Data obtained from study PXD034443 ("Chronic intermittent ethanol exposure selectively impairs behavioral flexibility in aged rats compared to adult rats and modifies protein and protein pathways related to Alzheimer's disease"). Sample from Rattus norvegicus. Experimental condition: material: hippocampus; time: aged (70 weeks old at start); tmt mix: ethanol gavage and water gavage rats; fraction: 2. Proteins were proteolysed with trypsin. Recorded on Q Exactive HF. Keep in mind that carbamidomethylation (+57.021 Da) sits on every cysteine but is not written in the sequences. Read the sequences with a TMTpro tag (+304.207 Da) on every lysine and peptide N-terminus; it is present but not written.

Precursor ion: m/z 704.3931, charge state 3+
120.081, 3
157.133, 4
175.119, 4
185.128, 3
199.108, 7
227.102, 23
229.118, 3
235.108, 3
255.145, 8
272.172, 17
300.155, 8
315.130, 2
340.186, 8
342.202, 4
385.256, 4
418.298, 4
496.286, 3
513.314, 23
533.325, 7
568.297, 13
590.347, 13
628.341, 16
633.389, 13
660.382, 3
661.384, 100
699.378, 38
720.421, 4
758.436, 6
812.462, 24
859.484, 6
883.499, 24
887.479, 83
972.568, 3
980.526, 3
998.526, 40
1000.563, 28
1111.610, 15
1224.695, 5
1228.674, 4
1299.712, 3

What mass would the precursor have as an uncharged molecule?
2110.157 Da. Working: subtract the proton mass 1.00728 from the m/z, then multiply by 3.

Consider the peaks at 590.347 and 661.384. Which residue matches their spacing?
The observed gap, 71.037, agrees with the residue mass of alanine (A), 71.037.

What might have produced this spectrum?
LDGAPELLDALADQLPR
Match confidence: confident, 99%

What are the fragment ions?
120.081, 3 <unknown>
157.133, 4 <AL-CO internal>
175.119, 4 <y1>
185.128, 3 <AL internal>
199.108, 7 <PE-CO internal>
227.102, 23 <PE internal>
229.118, 3 <LD internal>
235.108, 3 <unknown>
255.145, 8 <y2-NH3>
272.172, 17 <y2>
300.155, 8 <LDA internal>
315.130, 2 <ADQ internal>
340.186, 8 <PEL internal>
342.202, 4 <LLD internal>
385.256, 4 <y3>
418.298, 4 <b1>
496.286, 3 <y4-NH3>
513.314, 23 <y4>
533.325, 7 <b2>
568.297, 13 <PELLD internal>
590.347, 13 <b3>
628.341, 16 <y5>
633.389, 13 <a4>
660.382, 3 <unknown>
661.384, 100 <b4>
699.378, 38 <y6>
720.421, 4 <unknown>
758.436, 6 <b5>
812.462, 24 <y7>
859.484, 6 <a6>
883.499, 24 <y8>
887.479, 83 <b6>
972.568, 3 <a7>
980.526, 3 <unknown>
998.526, 40 <y9>
1000.563, 28 <b7>
1111.610, 15 <y10>
1224.695, 5 <y11>
1228.674, 4 <b9>
1299.712, 3 <b10>

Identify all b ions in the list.
b1, b2, b3, b4, b5, b6, b7, b9 and b10.

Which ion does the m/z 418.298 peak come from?
m/z 418.298, ion b1, the first residue (L), charge 1+.